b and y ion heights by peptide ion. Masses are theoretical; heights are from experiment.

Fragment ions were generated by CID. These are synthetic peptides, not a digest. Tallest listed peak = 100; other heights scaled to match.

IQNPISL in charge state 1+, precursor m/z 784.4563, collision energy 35
242.150 3 b2
356.193 9 b3
429.271 59 y4
453.246 6 b4
543.314 48 y5
566.330 24 b5
653.362 100 b6
671.372 15 y6

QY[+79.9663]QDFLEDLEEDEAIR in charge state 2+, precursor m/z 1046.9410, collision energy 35
359.240 9 y3
372.096 5 b2
488.283 16 y4
500.154 5 b3
545.257 1 y9++
603.310 26 y5
615.181 8 b4
666.320 2 y11++
732.352 56 y6
739.854 2 y12++
762.249 11 b5
797.368 2 y13++
861.395 62 y7
875.333 64 b6
974.479 41 y8
982.912 19 y15++
1004.376 37 b7
1089.506 98 y9
1119.403 7 b8
1218.548 100 y10
1232.487 13 b9
1331.633 76 y11
1361.530 14 b10
1478.701 30 y12
1490.572 9 b11
1593.728 19 y13
1605.599 4 b12
1721.786 12 y14
1734.642 3 b13
1805.679 1 b14
1918.763 10 b15

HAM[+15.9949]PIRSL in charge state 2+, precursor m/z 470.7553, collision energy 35
209.103 20 b2
219.134 20 y2
227.099 1 b4++
356.139 6 b3
361.692 47 b6++
375.235 3 y3
402.226 1 y7++
405.208 100 b7++
453.191 23 b4
566.276 2 b5
585.372 28 y5
722.377 32 b6
732.407 24 y6
803.444 9 y7
809.409 6 b7

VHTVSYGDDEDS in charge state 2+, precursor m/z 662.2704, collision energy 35
221.077 4 y2
237.135 3 b2
338.182 3 b3
344.177 3 b6++
437.251 8 b4
465.146 4 y4
487.714 2 b9++
524.283 12 b5
552.236 35 b10++
580.173 4 y5
609.749 100 b11++
612.736 3 y11++
637.195 10 y6
687.346 13 b6
744.367 4 b7
800.258 14 y7
859.394 13 b8
887.290 13 y8
974.421 10 b9
986.359 1 y9
1087.406 1 y10
1103.464 29 b10
1218.491 3 b11

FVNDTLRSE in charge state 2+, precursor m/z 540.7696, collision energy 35
235.092 10 y2
247.144 28 b2
361.187 7 b3
391.194 17 y3
417.701 7 y7++
467.235 10 y8++
476.214 52 b4
504.278 17 y4
577.262 7 b5
605.325 17 y5
690.346 3 b6
720.352 17 y6
834.395 100 y7
846.447 17 b7
933.479 7 b8

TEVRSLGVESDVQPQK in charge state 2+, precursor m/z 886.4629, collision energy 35
372.224 33 y3
486.267 3 b4
500.283 4 y4
543.775 1 y10++
573.299 2 b5
587.291 3 b11++
599.351 19 y5
600.317 2 y11++
636.825 1 b12++
686.383 6 b6
714.378 2 y6
743.405 2 b7
749.381 4 b14++
771.418 67 y14++
801.410 12 y7
813.410 8 b15++
835.939 1 y15++
842.473 17 b8
930.453 6 y8
971.516 11 b9
1029.521 2 y9
1058.548 2 b10
1086.543 5 y10
1173.575 52 b11
1199.627 2 y11
1272.643 18 b12
1286.659 4 y12
1400.702 100 b13
1625.813 3 b15

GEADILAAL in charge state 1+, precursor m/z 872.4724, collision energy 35
373.135 2 b4
387.260 1 y4
486.219 6 b5
599.304 13 b6
670.341 50 b7
741.378 100 b8

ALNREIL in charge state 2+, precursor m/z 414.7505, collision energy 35
132.102 20 y1
185.128 14 b2
245.186 6 y2
292.661 2 b5++
299.171 2 b3
349.203 44 b6++
374.229 2 y3
379.232 5 y6++
455.272 3 b4
530.330 3 y4
584.315 17 b5
644.373 44 y5
697.399 100 b6